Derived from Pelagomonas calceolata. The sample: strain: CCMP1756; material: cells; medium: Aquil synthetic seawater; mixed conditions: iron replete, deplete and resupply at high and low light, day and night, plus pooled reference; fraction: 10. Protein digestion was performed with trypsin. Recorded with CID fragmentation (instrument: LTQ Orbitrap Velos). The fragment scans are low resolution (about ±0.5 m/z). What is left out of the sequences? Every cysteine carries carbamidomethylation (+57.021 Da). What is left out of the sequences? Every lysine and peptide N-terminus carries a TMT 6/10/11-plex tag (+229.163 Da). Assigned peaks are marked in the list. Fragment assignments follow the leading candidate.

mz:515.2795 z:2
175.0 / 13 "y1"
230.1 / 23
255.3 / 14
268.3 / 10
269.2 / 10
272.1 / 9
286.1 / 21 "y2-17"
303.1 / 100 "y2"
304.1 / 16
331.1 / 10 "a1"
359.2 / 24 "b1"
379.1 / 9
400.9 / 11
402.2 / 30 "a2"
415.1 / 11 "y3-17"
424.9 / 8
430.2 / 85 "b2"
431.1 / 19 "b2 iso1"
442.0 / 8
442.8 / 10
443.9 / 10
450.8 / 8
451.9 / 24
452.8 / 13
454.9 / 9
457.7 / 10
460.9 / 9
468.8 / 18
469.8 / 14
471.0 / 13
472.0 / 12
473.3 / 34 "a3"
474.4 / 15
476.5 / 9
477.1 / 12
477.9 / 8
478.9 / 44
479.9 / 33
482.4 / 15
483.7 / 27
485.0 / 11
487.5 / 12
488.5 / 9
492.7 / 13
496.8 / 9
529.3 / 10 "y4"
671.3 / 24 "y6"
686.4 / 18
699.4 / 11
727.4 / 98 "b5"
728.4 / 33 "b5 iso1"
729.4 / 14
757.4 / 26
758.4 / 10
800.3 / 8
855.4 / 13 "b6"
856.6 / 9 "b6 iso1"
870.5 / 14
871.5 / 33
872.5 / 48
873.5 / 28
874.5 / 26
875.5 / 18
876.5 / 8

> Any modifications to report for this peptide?
No modification to report.

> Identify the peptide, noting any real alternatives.
EAAPEQR
Estimated probability: 90%

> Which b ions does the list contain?
b1, b2, b5 and b6.

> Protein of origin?
RING-type domain-containing protein (PECAL_4P17410, A0A8J2SU41), residues 132 to 138.

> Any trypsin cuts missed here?
Count: 0.